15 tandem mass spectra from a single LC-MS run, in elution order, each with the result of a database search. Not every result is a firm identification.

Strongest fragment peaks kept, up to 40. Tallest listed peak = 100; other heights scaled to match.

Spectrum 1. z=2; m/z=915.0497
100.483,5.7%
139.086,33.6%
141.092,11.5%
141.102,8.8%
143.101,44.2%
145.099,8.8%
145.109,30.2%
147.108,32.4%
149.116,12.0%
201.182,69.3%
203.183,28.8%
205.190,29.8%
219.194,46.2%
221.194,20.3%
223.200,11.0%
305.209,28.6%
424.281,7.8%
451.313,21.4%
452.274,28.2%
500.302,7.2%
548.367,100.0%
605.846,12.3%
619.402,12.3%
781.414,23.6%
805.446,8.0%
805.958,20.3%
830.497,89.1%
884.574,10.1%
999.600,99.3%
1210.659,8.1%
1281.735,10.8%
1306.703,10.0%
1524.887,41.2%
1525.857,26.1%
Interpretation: [+304.2054]-FK[+304.2054]DPNAPK[+304.2054] (99%)
Calculated monoisotopic mass: 1828.0975 Da; Neutral mass: 1828.085 Da
Interpreted peaks: 305.209 -> whole tag, 424.281 -> a1, 451.313 -> y1, 452.274 -> b1, 548.367 -> y2, 605.846 -> b5++, 619.402 -> y3, 830.497 -> y5, 884.574 -> b2, 999.600 -> b3, 1281.735 -> b6

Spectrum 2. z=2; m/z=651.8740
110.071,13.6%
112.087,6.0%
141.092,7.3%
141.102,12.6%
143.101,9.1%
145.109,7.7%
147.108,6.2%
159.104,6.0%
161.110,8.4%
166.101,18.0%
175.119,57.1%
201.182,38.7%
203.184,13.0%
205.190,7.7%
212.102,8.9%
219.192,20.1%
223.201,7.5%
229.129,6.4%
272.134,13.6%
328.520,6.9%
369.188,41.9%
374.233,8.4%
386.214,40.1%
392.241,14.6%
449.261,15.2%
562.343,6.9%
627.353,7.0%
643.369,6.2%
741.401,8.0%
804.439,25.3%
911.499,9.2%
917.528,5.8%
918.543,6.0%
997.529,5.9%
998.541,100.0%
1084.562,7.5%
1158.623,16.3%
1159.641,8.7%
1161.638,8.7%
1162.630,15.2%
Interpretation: [+304.2054]-SGLNQIPNR (99%)
Calculated monoisotopic mass: 1301.7359 Da; Neutral mass: 1301.733 Da
Interpreted peaks: 112.087 -> imm. R-NH3, 175.119 -> y1, 272.134 -> y2-NH3, 369.188 -> y3-NH3, 386.214 -> y3, 392.241 -> b1, 449.261 -> b2, 562.343 -> b3, 627.353 -> y5, 643.369 -> precursor-NH3++, 741.401 -> y6, 804.439 -> b5, 911.499 -> y8, 917.528 -> b6

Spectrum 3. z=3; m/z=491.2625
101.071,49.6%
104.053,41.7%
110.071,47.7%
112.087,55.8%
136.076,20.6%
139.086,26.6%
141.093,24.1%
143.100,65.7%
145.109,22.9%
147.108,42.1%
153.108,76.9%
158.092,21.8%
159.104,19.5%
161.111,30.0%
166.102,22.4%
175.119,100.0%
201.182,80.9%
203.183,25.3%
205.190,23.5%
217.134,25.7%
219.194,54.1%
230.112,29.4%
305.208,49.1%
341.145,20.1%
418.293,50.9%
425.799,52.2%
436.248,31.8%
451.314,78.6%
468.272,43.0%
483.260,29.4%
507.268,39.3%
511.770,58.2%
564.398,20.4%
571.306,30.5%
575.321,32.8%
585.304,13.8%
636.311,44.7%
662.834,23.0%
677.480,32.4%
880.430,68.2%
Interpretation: [+304.2054]-MRPFEGFQR (99%)
Calculated monoisotopic mass: 1470.7709 Da; Neutral mass: 1470.766 Da
Interpreted peaks: 101.071 -> imm. Q, 104.053 -> imm. M, 112.087 -> imm. R-NH3, 158.092 -> y1-NH3, 175.119 -> y1, 436.248 -> b1, 483.260 -> b5++, 507.268 -> y4, 511.770 -> b6++, 575.321 -> b2-NH3, 585.304 -> b7++, 636.311 -> y5, 880.430 -> y7

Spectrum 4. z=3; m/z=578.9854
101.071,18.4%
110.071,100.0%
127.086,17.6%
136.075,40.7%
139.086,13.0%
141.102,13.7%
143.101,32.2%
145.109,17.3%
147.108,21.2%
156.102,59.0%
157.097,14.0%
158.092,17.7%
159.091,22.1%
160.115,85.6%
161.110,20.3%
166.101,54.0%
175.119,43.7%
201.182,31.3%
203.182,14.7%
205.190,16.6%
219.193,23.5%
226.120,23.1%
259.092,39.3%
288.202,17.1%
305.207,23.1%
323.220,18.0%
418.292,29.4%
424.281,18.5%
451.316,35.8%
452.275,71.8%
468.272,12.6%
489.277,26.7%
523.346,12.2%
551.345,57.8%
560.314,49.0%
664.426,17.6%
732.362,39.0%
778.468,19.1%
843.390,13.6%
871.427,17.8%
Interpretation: [+304.2054]-FVIGGPQGDAGVTGR (99%)
Calculated monoisotopic mass: 1733.9367 Da; Neutral mass: 1733.934 Da
Interpreted peaks: 101.071 -> imm. Q, 158.092 -> y1-NH3, 175.119 -> y1, 424.281 -> a1, 452.275 -> b1, 489.277 -> y5, 523.346 -> a2, 551.345 -> b2, 560.314 -> y6, 664.426 -> b3, 732.362 -> y8, 778.468 -> b5, 843.390 -> y9-NH3

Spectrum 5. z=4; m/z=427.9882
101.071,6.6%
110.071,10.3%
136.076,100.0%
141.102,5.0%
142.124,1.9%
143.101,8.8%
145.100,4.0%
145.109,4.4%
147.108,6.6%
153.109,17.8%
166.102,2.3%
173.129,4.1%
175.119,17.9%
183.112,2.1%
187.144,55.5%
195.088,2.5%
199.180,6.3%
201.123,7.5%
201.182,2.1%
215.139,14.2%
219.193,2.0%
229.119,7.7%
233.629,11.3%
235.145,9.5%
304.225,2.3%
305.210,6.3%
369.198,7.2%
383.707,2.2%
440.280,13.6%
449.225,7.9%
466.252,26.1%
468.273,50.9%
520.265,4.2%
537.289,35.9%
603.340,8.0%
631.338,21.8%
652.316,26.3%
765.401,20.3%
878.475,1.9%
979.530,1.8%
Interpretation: [+304.2054]-YYVTIIDAPGHR (99%)
Calculated monoisotopic mass: 1707.9251 Da; Protein: Elongation factor 1-alpha (EF-1a, F8QMS8); Protein positions: 72-83; Neutral mass: 1707.924 Da
Interpreted peaks: 110.071 -> imm. H, 136.076 -> imm. Y, 173.129 -> int VT-CO, 175.119 -> y1, 183.112 -> int VT-H2O, 187.144 -> int TI-CO, 195.088 -> int GH, 201.123 -> int VT, 215.139 -> int TI, 229.119 -> int ID, 233.629 -> y4++, 305.210 -> whole tag, 369.198 -> y3, 440.280 -> a1, 449.225 -> y4-NH3, 466.252 -> y4, 468.273 -> b1, 520.265 -> y5-NH3, 537.289 -> y5, 603.340 -> a2, 631.338 -> b2, 652.316 -> y6, 765.401 -> y7, 878.475 -> y8, 979.530 -> y9

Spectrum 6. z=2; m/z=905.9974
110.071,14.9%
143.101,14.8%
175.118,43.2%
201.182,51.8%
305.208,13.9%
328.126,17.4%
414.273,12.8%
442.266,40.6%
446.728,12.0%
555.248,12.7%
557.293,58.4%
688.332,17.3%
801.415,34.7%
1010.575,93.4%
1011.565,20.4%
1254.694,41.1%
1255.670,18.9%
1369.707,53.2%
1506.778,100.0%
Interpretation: [+304.2054]-HDMLPANLLQAQR (90%)
Calculated monoisotopic mass: 1809.9826 Da; Protein: 6-phosphogluconate dehydrogenase, decarboxylating (6GPD, A0A140ZY65); Protein positions: 241-253; Neutral mass: 1809.980 Da
Interpreted peaks: 110.071 -> imm. H, 175.118 -> y1, 305.208 -> whole tag, 414.273 -> a1, 442.266 -> b1, 557.293 -> b2, 688.332 -> b3, 801.415 -> b4, 1010.575 -> y9, 1254.694 -> y11, 1369.707 -> y12

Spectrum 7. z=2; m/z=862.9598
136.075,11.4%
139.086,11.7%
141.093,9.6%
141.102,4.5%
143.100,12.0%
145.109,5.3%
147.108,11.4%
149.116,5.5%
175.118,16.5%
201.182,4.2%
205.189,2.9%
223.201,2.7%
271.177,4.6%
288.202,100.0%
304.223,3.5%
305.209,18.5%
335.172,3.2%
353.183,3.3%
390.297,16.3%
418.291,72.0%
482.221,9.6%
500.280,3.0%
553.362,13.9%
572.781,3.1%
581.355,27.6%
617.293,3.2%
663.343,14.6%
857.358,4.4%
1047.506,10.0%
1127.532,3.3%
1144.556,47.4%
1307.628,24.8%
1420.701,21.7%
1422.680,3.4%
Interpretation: [+304.2054]-LYPPSAEYPDLR (99%)
Calculated monoisotopic mass: 1723.9088 Da; Neutral mass: 1723.905 Da
Interpreted peaks: 136.075 -> imm. Y, 175.118 -> y1, 271.177 -> y2-NH3, 288.202 -> y2, 305.209 -> whole tag, 390.297 -> a1, 418.291 -> b1, 482.221 -> int PPSAE, 500.280 -> y4, 553.362 -> a2, 572.781 -> y10++, 581.355 -> b2, 663.343 -> y5, 1047.506 -> y9, 1127.532 -> y10-NH3, 1144.556 -> y10, 1307.628 -> y11

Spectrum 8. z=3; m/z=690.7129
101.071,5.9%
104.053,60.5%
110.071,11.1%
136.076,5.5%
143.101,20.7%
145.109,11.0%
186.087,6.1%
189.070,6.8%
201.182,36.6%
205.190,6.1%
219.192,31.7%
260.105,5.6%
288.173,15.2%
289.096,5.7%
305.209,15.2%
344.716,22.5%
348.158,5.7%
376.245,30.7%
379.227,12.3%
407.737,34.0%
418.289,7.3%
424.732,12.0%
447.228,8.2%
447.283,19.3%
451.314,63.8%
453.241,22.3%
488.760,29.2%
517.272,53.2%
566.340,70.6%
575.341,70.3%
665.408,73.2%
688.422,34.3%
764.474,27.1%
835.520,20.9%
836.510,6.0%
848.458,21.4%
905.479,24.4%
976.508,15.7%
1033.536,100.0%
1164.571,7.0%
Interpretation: [+304.2054]-AAQLC[+57.0215]GAGMAAVVDK[+304.2054] (99%)
Calculated monoisotopic mass: 2069.1223 Da; Neutral mass: 2069.117 Da
Interpreted peaks: 101.071 -> imm. Q, 104.053 -> imm. M, 186.087 -> int GAG, 189.070 -> int GM, 260.105 -> int AGM, 289.096 -> int C[+57.0215]GA, 305.209 -> whole tag, 376.245 -> b1, 447.283 -> b2, 451.314 -> y1, 566.340 -> y2, 575.341 -> b3, 665.408 -> y3, 688.422 -> b4, 764.474 -> y4, 835.520 -> y5, 848.458 -> b5, 905.479 -> b6, 976.508 -> b7, 1033.536 -> b8, 1164.571 -> b9

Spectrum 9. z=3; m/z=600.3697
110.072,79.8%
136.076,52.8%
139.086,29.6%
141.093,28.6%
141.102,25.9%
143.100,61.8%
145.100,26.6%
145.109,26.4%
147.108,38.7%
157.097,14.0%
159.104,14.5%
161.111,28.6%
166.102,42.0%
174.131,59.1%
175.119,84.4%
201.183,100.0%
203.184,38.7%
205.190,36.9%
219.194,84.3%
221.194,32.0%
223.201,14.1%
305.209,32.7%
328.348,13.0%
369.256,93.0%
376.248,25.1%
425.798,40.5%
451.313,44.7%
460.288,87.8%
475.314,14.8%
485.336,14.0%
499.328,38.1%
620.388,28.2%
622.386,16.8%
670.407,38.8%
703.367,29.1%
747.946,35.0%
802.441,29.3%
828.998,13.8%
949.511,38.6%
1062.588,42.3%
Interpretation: [+304.2054]-K[+304.2054]LFVQDLATR (99%)
Calculated monoisotopic mass: 1798.0926 Da; Neutral mass: 1798.087 Da
Interpreted peaks: 175.119 -> y1, 305.209 -> whole tag, 369.256 -> b1++, 425.798 -> b2++, 460.288 -> y4, 499.328 -> b3++, 670.407 -> b6++, 703.367 -> y6, 802.441 -> y7, 949.511 -> y8, 1062.588 -> y9

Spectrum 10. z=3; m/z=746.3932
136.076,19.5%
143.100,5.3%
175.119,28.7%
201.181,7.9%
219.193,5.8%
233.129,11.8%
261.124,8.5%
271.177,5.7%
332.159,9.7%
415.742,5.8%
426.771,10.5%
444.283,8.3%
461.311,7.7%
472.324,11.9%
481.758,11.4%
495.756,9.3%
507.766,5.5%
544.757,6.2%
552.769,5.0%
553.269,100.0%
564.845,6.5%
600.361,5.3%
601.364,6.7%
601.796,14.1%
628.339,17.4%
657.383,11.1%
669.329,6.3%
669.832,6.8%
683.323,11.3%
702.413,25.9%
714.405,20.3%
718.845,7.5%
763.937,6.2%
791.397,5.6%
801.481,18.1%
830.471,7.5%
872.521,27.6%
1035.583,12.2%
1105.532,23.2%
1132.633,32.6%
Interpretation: [+304.2054]-RPSANC[+57.0215]DPYAVTEALIR (98%)
Calculated monoisotopic mass: 2236.1577 Da; Protein: Glutamine synthetase (A0A0S2UQ35); Protein positions: 341-357; Neutral mass: 2236.158 Da
Interpreted peaks: 136.076 -> imm. Y, 175.119 -> y1, 233.129 -> int PY-CO, 261.124 -> int PY, 271.177 -> y2-NH3, 332.159 -> int PYA, 415.742 -> b5++, 461.311 -> b1, 472.324 -> y4, 495.756 -> b6++, 544.757 -> b7-NH3++, 553.269 -> b7++, 601.364 -> y5, 601.796 -> b8++, 683.323 -> b9++, 702.413 -> y6, 718.845 -> b10++, 801.481 -> y7, 830.471 -> b5, 872.521 -> y8, 1035.583 -> y9, 1105.532 -> b7, 1132.633 -> y10

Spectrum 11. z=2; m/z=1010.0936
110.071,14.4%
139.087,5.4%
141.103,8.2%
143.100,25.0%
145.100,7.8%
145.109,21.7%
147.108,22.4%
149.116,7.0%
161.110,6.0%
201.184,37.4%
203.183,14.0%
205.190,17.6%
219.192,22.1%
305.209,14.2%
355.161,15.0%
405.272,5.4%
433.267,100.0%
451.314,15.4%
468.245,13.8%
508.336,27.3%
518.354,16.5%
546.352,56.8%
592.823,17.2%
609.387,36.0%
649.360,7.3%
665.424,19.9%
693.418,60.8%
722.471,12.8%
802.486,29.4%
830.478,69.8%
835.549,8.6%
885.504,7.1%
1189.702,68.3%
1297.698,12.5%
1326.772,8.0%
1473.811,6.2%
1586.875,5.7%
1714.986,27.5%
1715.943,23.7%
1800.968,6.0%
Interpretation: [+304.2054]-QLFHPEQLITGK[+304.2054] (80%) or [+304.2054]-QIFHPEQLITGK[+304.2054] (20%)
I/L variants: identical fragment masses.
Neutral mass: 2018.173 Da
Interpreted peaks (first sequence): 110.071 -> imm. H, 305.209 -> whole tag, 355.161 -> int PEQ, 405.272 -> a1, 433.267 -> b1, 451.314 -> y1, 468.245 -> int PEQL, 508.336 -> y2, 518.354 -> a2, 546.352 -> b2, 592.823 -> b7++, 609.387 -> y3, 649.360 -> b8++, 665.424 -> a3, 693.418 -> b3, 722.471 -> y4, 802.486 -> a4, 830.478 -> b4, 835.549 -> y5, 1189.702 -> y8, 1297.698 -> b8, 1326.772 -> y9, 1473.811 -> y10

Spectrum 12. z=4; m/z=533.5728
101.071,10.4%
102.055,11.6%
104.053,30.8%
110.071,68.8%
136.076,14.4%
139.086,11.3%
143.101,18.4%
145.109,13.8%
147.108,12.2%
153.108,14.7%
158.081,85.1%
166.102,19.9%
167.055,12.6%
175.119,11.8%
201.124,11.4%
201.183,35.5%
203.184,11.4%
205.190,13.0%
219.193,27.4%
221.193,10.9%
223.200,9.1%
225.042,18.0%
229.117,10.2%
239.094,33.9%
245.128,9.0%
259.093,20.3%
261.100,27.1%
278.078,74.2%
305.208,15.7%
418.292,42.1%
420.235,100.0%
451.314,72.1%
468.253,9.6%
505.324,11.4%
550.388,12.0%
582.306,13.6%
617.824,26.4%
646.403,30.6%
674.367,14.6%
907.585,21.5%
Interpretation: [+304.2054]-DILVEVNHPFIVK[+304.2054] (90%)
Calculated monoisotopic mass: 2130.2662 Da; Neutral mass: 2130.262 Da
Interpreted peaks: 102.055 -> imm. E, 110.071 -> imm. H, 305.208 -> whole tag, 420.235 -> b1, 451.314 -> y1, 505.324 -> a2, 550.388 -> y2, 646.403 -> b3, 907.585 -> y5

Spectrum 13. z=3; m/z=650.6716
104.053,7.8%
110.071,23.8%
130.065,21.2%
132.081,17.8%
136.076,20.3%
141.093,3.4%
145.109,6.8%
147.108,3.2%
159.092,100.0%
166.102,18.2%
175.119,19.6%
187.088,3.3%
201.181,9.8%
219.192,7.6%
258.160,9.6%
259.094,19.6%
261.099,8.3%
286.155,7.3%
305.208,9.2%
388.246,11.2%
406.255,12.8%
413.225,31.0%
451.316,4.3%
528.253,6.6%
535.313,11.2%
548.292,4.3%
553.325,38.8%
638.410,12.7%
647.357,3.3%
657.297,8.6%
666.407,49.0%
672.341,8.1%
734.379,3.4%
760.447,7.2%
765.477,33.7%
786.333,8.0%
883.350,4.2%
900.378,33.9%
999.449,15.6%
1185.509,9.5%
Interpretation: [+304.2054]-SFLIWVNEEDHTR (99%)
Calculated monoisotopic mass: 1948.9950 Da; Neutral mass: 1948.993 Da
Interpreted peaks: 110.071 -> imm. H, 159.092 -> imm. W, 175.119 -> y1, 258.160 -> y2-H2O, 259.094 -> int EE, 286.155 -> int WV, 413.225 -> y3, 528.253 -> y4, 657.297 -> y5, 765.477 -> b4, 786.333 -> y6, 883.350 -> y7-NH3, 900.378 -> y7, 999.449 -> y8

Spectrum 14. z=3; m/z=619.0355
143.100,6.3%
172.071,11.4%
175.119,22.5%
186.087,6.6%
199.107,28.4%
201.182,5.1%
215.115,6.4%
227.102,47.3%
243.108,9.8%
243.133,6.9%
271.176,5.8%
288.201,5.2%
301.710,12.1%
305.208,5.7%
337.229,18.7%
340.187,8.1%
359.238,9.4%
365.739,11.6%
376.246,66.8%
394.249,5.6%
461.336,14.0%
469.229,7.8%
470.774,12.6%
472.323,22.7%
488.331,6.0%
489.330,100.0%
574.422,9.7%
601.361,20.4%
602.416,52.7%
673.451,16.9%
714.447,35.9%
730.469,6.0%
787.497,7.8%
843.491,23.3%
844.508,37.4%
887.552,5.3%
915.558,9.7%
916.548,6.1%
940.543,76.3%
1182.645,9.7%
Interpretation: [+304.2054]-ALIAGGGAPEIELALR (99%)
Calculated monoisotopic mass: 1854.0882 Da; Neutral mass: 1854.085 Da
Interpreted peaks: 172.071 -> int GGG, 175.119 -> y1, 186.087 -> int AGG, 199.107 -> int PE-CO, 227.102 -> int PE, 243.108 -> int AGGG, 243.133 -> int EI, 271.176 -> y2-NH3, 288.201 -> y2, 340.187 -> int PEI, 359.238 -> y3, 376.246 -> b1, 461.336 -> a2, 469.229 -> int PEIE, 470.774 -> y8++, 472.323 -> y4, 489.330 -> b2, 574.422 -> a3, 601.361 -> y5, 602.416 -> b3, 673.451 -> b4, 714.447 -> y6, 730.469 -> b5, 787.497 -> b6, 843.491 -> y7, 844.508 -> b7, 887.552 -> a8, 915.558 -> b8, 940.543 -> y8, 1182.645 -> y12

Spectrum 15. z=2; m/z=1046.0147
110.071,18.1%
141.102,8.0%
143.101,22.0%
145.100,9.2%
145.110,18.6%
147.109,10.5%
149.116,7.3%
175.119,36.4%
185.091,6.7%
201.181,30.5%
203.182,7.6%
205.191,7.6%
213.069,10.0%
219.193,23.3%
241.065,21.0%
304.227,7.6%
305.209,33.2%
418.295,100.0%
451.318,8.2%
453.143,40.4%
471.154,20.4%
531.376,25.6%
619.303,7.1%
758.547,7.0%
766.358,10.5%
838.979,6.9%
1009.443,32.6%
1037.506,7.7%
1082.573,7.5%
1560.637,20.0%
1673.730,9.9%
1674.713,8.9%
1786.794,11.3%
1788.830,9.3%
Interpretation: [+304.2054]-LISWYDNEFGYSHR (90%)
Calculated monoisotopic mass: 2090.0164 Da; Protein: glyceraldehyde-3-phosphate dehydrogenase (phosphorylating) (Q8AY85); Protein positions: 179-192; Neutral mass: 2090.015 Da
Interpreted peaks: 110.071 -> imm. H, 175.119 -> y1, 305.209 -> whole tag, 418.295 -> b1, 531.376 -> b2, 619.303 -> y5, 766.358 -> y6, 1009.443 -> y8, 1037.506 -> precursor-NH3++, 1082.573 -> b6, 1560.637 -> y12, 1673.730 -> y13

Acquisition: Enzymatic digestion was performed using trypsin. Acquired on Q Exactive.